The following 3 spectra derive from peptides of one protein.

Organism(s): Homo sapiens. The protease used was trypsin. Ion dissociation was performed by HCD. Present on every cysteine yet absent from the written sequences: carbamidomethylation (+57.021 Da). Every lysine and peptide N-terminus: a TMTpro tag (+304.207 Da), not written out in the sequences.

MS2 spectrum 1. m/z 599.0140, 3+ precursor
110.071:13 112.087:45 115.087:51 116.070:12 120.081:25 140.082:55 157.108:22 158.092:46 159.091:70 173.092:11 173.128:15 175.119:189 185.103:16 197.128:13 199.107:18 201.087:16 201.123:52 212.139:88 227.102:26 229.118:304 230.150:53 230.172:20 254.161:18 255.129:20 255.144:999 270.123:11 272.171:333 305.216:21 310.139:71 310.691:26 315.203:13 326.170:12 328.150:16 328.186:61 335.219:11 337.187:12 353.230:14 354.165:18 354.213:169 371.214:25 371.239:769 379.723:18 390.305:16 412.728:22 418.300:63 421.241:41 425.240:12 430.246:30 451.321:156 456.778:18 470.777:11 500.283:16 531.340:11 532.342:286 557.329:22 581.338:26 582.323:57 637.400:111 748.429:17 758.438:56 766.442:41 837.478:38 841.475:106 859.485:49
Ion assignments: {"159.091": "W immonium", "305.216": "whole tag", "310.139": "internal PET-18", "310.691": "y(2)-17^2", "328.150": "internal PET", "390.305": "a(1)", "418.300": "b(1)", "451.321": "y(1)", "532.342": "b(2)", "637.400": "y(2)", "748.429": "y(3)-18", "758.438": "b(4)", "766.442": "y(3)", "837.478": "y(4)", "841.475": "b(5)-18", "859.485": "b(5)"}
Candidate: INPETVAEWK, secure

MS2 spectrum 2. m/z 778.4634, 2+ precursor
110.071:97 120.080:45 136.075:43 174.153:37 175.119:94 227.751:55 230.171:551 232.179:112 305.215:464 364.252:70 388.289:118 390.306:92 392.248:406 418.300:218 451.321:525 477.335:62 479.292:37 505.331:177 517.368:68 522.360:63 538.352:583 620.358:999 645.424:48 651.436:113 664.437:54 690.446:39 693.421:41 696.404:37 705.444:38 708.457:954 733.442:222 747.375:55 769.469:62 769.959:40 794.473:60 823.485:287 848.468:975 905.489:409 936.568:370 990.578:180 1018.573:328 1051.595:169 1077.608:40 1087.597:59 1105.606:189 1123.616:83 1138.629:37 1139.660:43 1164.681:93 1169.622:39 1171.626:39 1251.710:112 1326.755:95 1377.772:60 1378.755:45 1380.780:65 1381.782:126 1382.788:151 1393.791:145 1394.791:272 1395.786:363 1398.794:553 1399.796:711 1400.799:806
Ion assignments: {"305.215": "whole tag", "364.252": "a(1)", "392.248": "b(1)", "451.321": "y(1)", "477.335": "a(2)", "505.331": "b(2)", "538.352": "y(2)", "620.358": "b(3)", "651.436": "y(3)", "690.446": "y(4)-18", "705.444": "a(4)", "708.457": "y(4)", "733.442": "b(4)", "823.485": "y(5)", "848.468": "b(5)", "905.489": "b(6)", "936.568": "y(6)", "990.578": "a(7)", "1018.573": "b(7)", "1051.595": "y(7)", "1077.608": "a(8)", "1087.597": "b(8)-18", "1105.606": "b(8)", "1164.681": "y(8)"}
Candidate: SLDLDGLSK, secure

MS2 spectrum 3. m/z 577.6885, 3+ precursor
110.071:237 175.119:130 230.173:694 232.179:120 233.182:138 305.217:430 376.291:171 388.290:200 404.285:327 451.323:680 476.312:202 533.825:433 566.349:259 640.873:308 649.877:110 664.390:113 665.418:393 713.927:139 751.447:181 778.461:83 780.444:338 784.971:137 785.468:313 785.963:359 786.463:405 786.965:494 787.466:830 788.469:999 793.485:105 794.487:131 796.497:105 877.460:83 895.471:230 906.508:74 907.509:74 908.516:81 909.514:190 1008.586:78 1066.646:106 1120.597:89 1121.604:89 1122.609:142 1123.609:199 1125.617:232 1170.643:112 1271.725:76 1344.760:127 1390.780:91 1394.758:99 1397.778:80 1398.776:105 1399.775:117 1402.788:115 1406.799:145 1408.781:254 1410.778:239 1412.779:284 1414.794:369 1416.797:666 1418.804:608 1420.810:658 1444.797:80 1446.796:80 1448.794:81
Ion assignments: {"305.217": "whole tag", "376.291": "a(1)", "404.285": "b(1)", "451.323": "y(1)", "476.312": "b(3)^2", "533.825": "b(4)^2", "566.349": "y(2)", "640.873": "b(6)^2", "664.390": "y(6)^2", "665.418": "y(3)", "780.444": "y(4)", "877.460": "y(5)-18", "895.471": "y(5)", "1066.646": "b(4)"}
Candidate: VKDDVDK, secure

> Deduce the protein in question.
ORC ubiquitin ligase 1 (OBI1, Q5W0B1).

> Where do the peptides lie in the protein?
INPETVAEWK (152-161), VKDDVDK (174-180), SLDLDGLSK (561-569).

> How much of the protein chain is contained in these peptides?
Coverage 4% (26/726 residues).